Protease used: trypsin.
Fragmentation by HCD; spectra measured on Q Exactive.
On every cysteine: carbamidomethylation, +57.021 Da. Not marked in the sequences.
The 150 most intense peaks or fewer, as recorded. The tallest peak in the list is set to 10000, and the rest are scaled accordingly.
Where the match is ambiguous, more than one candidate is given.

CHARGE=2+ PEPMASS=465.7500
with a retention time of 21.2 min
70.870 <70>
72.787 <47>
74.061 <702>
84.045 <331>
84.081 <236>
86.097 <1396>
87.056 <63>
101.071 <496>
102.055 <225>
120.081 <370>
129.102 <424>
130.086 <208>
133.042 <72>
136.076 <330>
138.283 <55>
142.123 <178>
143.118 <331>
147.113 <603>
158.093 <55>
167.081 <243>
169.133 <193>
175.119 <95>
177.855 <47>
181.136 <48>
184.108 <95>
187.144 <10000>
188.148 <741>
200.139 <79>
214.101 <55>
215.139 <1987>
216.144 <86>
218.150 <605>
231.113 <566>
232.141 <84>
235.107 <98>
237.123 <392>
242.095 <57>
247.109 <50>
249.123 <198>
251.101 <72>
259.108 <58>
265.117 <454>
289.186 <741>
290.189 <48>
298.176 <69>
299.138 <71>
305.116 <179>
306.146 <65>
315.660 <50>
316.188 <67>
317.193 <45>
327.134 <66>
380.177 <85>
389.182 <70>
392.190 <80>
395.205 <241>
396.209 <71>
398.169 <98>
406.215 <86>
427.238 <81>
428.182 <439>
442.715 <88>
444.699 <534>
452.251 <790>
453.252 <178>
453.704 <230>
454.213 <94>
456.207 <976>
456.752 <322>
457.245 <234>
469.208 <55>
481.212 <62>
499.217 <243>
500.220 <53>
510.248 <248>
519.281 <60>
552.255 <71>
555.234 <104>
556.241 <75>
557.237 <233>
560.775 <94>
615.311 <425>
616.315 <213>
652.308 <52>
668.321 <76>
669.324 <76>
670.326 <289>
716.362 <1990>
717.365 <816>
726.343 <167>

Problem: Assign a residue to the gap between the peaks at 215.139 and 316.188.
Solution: Difference 101.049, in line with threonine (T) (residue mass 101.048).

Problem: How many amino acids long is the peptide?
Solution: Peptide length = 8 residues.

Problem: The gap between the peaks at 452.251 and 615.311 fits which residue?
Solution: The gap equals 163.060 and corresponds to tyrosine (Y), which has a residue mass of 163.063.

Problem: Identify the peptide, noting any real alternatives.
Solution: TLTYYAAK (firm)

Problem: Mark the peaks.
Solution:
a2 187.144
y6 716.362
b2 215.139
immonium L/I 86.097
y6 13C 717.365
y4 452.251
a2 13C 188.148
y3 289.186
a1 74.061
y2 218.150
y1 147.113
int. TY 265.117
int. TYY 428.182
y5 615.311
y1-H2O 129.102
int. TY-CO 237.123
immonium Y 136.076
int. TYYA 499.217
immonium K-NH3 84.081
y5 13C 616.315
y1-NH3 130.086
y4 13C 453.252
int. YA 235.107
int. YYA 398.169
b2 13C 216.144
y7-H2O²⁺ 406.215
y2-H2O 200.139
int. YY-CO 299.138
b3-H2O 298.176
b3 316.188
int. YY 327.134
int. YAA 306.146
int. YYAA 469.208
int. TYYA 13C 500.220
int. TY-H2O 247.109
y3 13C 290.189

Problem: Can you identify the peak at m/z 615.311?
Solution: Assignment for m/z 615.311: y5, i.e. the last 5 residues (YYAAK), charge 1+.